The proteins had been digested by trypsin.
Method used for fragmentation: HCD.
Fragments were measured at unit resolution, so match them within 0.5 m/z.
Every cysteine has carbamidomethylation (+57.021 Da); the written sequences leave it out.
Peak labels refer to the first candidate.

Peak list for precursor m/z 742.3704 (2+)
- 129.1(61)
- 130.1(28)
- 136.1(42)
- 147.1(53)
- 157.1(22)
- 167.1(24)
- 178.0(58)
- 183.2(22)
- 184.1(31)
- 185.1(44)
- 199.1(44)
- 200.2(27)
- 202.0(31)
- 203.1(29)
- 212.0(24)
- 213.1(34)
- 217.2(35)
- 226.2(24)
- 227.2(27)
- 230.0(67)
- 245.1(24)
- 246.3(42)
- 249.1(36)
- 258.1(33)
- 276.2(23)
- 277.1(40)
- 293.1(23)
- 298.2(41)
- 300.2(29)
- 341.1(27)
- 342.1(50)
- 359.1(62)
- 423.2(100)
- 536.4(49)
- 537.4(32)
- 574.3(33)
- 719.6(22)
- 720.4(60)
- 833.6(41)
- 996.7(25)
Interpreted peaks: 147.1 y1 | 276.2 y2 | 423.2 y3 | 536.4 y4 | 720.4 y6 | 833.6 y7 | 996.7 y8 | 230.0 b2 | 359.1 b3 | 129.1 y1-18 | 212.0 b2-18 | 213.1 b2-17 | 341.1 b3-18 | 342.1 b3-17 | 202.0 a2 | 136.1 Y immonium
Assignment: NDEEYLALIFEK (prob. 99%)
PTMs: none; Elemental formula: C68H102N14O23; Error: +1.4 ppm; Matched intensity: 49%; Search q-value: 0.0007; Precursor neutral mass: 1482.726 Da; Residues the ladder does not order: N1-D2, A7-L8